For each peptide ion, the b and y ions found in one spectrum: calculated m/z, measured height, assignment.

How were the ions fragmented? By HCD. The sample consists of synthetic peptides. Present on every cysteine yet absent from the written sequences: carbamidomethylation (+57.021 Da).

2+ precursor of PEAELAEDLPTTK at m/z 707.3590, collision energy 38
{147.113, 9} (y_1), {227.103, 73} (b_2), {248.160, 25} (y_2), {298.140, 45} (b_3)
{349.208, 10} (y_3), {427.182, 30} (b_4), {446.261, 100} (y_4), {540.266, 7} (b_5)
{559.345, 24} (y_5), {611.304, 3} (b_6), {674.372, 7} (y_6), {740.346, 2} (b_7)
{803.415, 8} (y_7), {855.373, 6} (b_8), {874.452, 14} (y_8), {987.536, 7} (y_9)
{1116.578, 4} (y_10), {1187.615, 6} (y_11), {1316.658, 2} (y_12)

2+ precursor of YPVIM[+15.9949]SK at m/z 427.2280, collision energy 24
{147.113, 1} (y_1), {234.145, 1} (y_2), {261.123, 8} (b_2), {297.170, 1} (y_5++)
{345.696, 100} (y_6++), {360.192, 2} (b_3), {381.180, 4} (y_3), {473.276, 1} (b_4)
{494.264, 14} (y_4), {593.333, 27} (y_5), {620.311, 1} (b_5), {690.385, 29} (y_6)

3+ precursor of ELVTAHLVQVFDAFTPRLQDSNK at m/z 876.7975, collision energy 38
{147.113, 76} (y_1), {261.156, 33} (y_2), {326.177, 26} (b_6++), {342.202, 34} (b_3)
{348.188, 69} (y_3), {443.250, 33} (b_4), {463.215, 25} (y_4), {496.282, 37} (b_9++)
{514.287, 30} (b_5), {638.836, 37} (y_11++), {651.346, 88} (b_6), {696.349, 22} (y_12++)
{764.430, 100} (b_7), {863.499, 97} (b_8), {957.511, 99} (y_8), {991.557, 92} (b_9)
{1058.559, 68} (y_9), {1090.625, 48} (b_10), {1205.627, 48} (y_10), {1276.664, 71} (y_11)
{1391.691, 64} (y_12), {1538.760, 45} (y_13), {1637.828, 25} (y_14)

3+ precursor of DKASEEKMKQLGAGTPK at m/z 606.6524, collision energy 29
{147.113, 17} (y_1), {244.129, 23} (b_2), {244.166, 42} (y_2), {315.166, 15} (b_3)
{345.213, 2} (y_3), {450.269, 6} (y_9++), {473.272, 2} (y_5), {515.789, 4} (y_10++)
{524.261, 9} (b_9++), {530.293, 22} (y_6), {588.290, 11} (b_10++), {643.377, 14} (y_7)
{644.358, 11} (y_12++), {644.832, 12} (b_11++), {673.343, 3} (b_12++), {708.861, 7} (b_13++)
{708.879, 7} (y_13++), {737.372, 5} (b_14++), {752.395, 45} (y_14++), {771.436, 12} (y_8)
{787.914, 100} (y_15++), {836.422, 3} (b_16++), {899.531, 4} (y_9), {919.419, 3} (b_8)
{1030.571, 4} (y_10)

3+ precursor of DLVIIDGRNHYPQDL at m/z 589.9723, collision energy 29
{132.102, 17} (y_1), {229.118, 100} (b_2), {247.129, 5} (y_2), {328.187, 24} (b_3)
{375.187, 6} (y_3), {441.271, 4} (b_4), {472.240, 88} (y_4), {550.268, 13} (y_9++)
{567.307, 7} (b_10++), {607.781, 11} (y_10++), {635.304, 16} (y_5), {664.323, 46} (y_11++)
{720.865, 78} (y_12++), {761.394, 11} (b_13++), {770.399, 68} (y_13++), {818.908, 7} (b_14++)
{1099.528, 3} (y_9), {1214.555, 6} (y_10), {1327.639, 4} (y_11)

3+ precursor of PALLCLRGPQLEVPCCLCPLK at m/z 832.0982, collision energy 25
{147.113, 10} (y_1), {169.097, 47} (b_2), {282.181, 40} (b_3), {357.250, 16} (y_3)
{395.265, 15} (b_4), {517.280, 5} (y_4), {524.243, 63} (y_8++), {553.811, 23} (b_10++)
{555.296, 6} (b_5), {573.777, 9} (y_9++), {610.353, 18} (b_11++), {668.380, 6} (b_6)
{674.874, 95} (b_12++), {724.408, 62} (b_13++), {790.395, 8} (y_6), {824.481, 14} (b_7)
{913.957, 4} (y_15++), {950.426, 4} (y_7), {970.499, 4} (y_16++), {1047.478, 100} (y_8)
{1050.515, 26} (y_17++), {1069.522, 4} (b_18++), {1107.057, 14} (y_18++), {1146.547, 11} (y_9)
{1199.117, 5} (y_20++), {1275.589, 9} (y_10), {1348.741, 7} (b_12), {1447.809, 13} (b_13)

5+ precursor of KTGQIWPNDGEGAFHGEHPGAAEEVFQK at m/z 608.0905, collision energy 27
{147.113, 7} (y_1), {230.150, 2} (b_2), {261.158, 1} (y_4++), {275.171, 3} (y_2)
{287.171, 1} (b_3), {357.700, 17} (b_6++), {406.227, 2} (b_7++), {415.230, 10} (b_4)
{422.240, 4} (y_3), {521.308, 3} (y_4), {528.314, 84} (b_5), {538.275, 31} (y_10++)
{565.934, 2} (b_16+++), {604.288, 9} (y_17+++), {647.303, 3} (y_18+++), {650.351, 3} (y_5)
{666.310, 10} (y_19+++), {699.836, 5} (y_13++), {704.652, 13} (y_20+++), {714.393, 27} (b_6)
{742.666, 15} (y_21+++), {768.365, 7} (y_14++), {775.017, 100} (y_22+++), {779.393, 3} (y_6)
{841.900, 4} (y_15++), {850.430, 3} (y_7), {877.418, 3} (y_16++), {905.929, 5} (y_17++)
{978.489, 2} (y_9), {998.961, 4} (y_19++), {1056.474, 5} (y_20++), {1075.542, 6} (y_10)
{1113.496, 3} (y_21++)

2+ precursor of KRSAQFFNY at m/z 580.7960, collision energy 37
{182.081, 42} (y_1), {222.140, 2} (b_4++), {285.203, 13} (b_2), {286.169, 2} (b_5++)
{296.124, 28} (y_2), {359.703, 22} (b_6++), {372.235, 4} (b_3), {433.238, 6} (b_7++)
{443.272, 15} (b_4), {490.259, 4} (b_8++), {571.331, 100} (b_5), {718.399, 100} (b_6)
{865.468, 47} (b_7), {979.511, 30} (b_8), {1032.490, 4} (y_8)

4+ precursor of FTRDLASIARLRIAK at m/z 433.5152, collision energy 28
{147.113, 3} (y_1), {203.116, 1} (b_3++), {218.150, 1} (y_2), {249.123, 1} (b_2)
{260.629, 9} (b_4++), {314.219, 1} (y_8+++), {317.171, 3} (b_5++), {343.229, 5} (y_9+++)
{352.690, 1} (b_6++), {366.908, 5} (y_10+++), {404.603, 2} (y_11+++), {405.224, 1} (b_3)
{414.282, 3} (y_7++), {467.609, 1} (b_12+++), {470.824, 7} (y_8++), {494.979, 13} (y_13+++)
{514.340, 57} (y_9++), {520.251, 11} (b_4), {528.662, 100} (y_14+++), {549.859, 31} (y_10++)
{606.401, 3} (y_11++), {633.336, 9} (b_5), {663.914, 1} (y_12++), {704.373, 2} (b_6)
{791.405, 1} (b_7)

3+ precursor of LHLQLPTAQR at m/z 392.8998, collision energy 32
{175.119, 32} (y_1), {246.650, 2} (b_4++), {251.150, 100} (b_2), {286.661, 21} (y_5++)
{303.178, 13} (y_2), {364.234, 73} (b_3), {374.215, 43} (y_3), {475.262, 74} (y_4)
{492.293, 64} (b_4), {572.315, 77} (y_5), {605.377, 16} (b_5)

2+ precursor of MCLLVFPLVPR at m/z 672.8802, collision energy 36
{175.119, 9} (y_1), {272.172, 35} (y_2), {291.192, 4} (y_5++), {292.078, 100} (b_2)
{371.240, 7} (y_3), {405.162, 60} (b_3), {484.324, 5} (y_4), {518.247, 7} (b_4)
{581.377, 58} (y_5), {617.315, 4} (b_5), {728.445, 95} (y_6), {827.514, 86} (y_7)
{940.598, 70} (y_8), {1053.682, 59} (y_9), {1213.713, 4} (y_10)

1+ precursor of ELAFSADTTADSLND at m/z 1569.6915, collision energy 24
{835.383, 47} (b_8), {836.363, 50} (y_8), {936.431, 50} (b_9), {1007.468, 41} (b_10)
{1122.495, 100} (b_11), {1209.527, 60} (b_12), {1256.528, 45} (y_12), {1322.611, 52} (b_13)
{1436.654, 38} (b_14)

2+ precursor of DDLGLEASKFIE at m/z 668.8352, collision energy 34
{148.060, 80} (y_1), {231.061, 60} (b_2), {261.145, 30} (y_2), {344.145, 43} (b_3)
{401.167, 100} (b_4), {408.213, 6} (y_3), {412.213, 11} (y_7++), {465.232, 4} (b_9++)
{468.755, 1} (y_8++), {514.251, 24} (b_5), {536.308, 23} (y_4), {553.808, 1} (y_10++)
{623.340, 25} (y_5), {643.293, 17} (b_6), {694.377, 33} (y_6), {714.330, 16} (b_7)
{801.362, 12} (b_8), {823.420, 35} (y_7), {929.457, 10} (b_9), {936.504, 10} (y_8)
{993.525, 25} (y_9), {1076.526, 39} (b_10), {1106.609, 2} (y_10), {1189.610, 5} (b_11)